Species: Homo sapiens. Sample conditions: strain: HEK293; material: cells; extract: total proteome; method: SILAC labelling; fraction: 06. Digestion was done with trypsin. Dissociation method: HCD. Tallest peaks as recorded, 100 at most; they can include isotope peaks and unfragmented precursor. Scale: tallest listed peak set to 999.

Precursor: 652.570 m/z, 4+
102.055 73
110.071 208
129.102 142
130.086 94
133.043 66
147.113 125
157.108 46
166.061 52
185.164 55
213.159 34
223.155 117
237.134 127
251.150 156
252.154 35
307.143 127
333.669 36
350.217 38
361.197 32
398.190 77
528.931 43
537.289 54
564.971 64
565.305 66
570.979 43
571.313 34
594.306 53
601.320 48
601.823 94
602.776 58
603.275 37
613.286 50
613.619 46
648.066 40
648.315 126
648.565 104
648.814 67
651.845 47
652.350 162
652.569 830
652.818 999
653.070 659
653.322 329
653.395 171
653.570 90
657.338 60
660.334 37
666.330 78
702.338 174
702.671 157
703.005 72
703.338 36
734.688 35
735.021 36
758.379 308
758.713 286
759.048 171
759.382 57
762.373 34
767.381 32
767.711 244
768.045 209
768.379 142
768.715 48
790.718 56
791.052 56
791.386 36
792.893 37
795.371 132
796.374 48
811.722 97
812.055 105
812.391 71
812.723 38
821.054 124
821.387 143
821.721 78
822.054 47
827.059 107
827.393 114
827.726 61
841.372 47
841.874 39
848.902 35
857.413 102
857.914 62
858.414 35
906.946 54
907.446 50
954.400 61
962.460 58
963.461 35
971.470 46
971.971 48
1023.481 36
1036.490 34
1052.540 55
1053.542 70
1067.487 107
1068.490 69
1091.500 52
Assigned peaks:
m/z 102.055: imm. E
m/z 110.071: imm. H
m/z 129.102: y1-H2O
m/z 130.086: y1-NH3
m/z 133.043: imm. C(cam)
m/z 147.113: y1
m/z 307.143: y2
m/z 333.669: b6^2
m/z 398.190: b7^2
m/z 528.931: y13^3
m/z 537.289: b5
m/z 613.286: b15^3
m/z 613.619: b15^3+i
m/z 648.066: p-H2O^4
m/z 648.315: p-NH3^4
m/z 648.565: p-NH3^4+i
m/z 648.814: p-NH3^4+2i
m/z 652.569: p^4
m/z 652.818: p^4+i
m/z 653.070: p^4+2i
m/z 653.322: p^4+3i
m/z 657.338: y6
m/z 666.330: b6
m/z 702.338: b18^3
m/z 702.671: b18^3+i
m/z 703.005: b18^3+2i
m/z 703.338: b18^3+3i
m/z 734.688: b19^3
m/z 735.021: b19^3+i
m/z 767.381: a7
m/z 767.711: b20^3
m/z 768.045: b20^3+i
m/z 768.379: b20^3+2i
m/z 768.715: b20^3+3i
m/z 792.893: y13^2
m/z 795.371: b7
m/z 796.374: b7+i
m/z 821.054: b21^3
m/z 821.387: b21^3+i
m/z 821.721: b21^3+2i
m/z 822.054: b21^3+3i
m/z 841.372: b14^2
m/z 841.874: b14^2+i
m/z 848.902: y14-NH3^2
m/z 857.413: y14^2
m/z 857.914: y14^2+i
m/z 858.414: y14^2+2i
m/z 906.946: y15^2
m/z 907.446: y15^2+i
m/z 962.460: y16-H2O^2
m/z 971.470: y16^2
m/z 971.971: y16^2+i
m/z 1023.481: b9
Candidates, best first: {"RHATAEEVEEEERDRIPGPVC[+57.0215]K": 0.99}
Chemical formula: C107H175N35O39S; Explained intensity: 64%; Observed mass: 2606.251 Da; Stretches of unproven order: R1-A5, E10-D14, P17-G18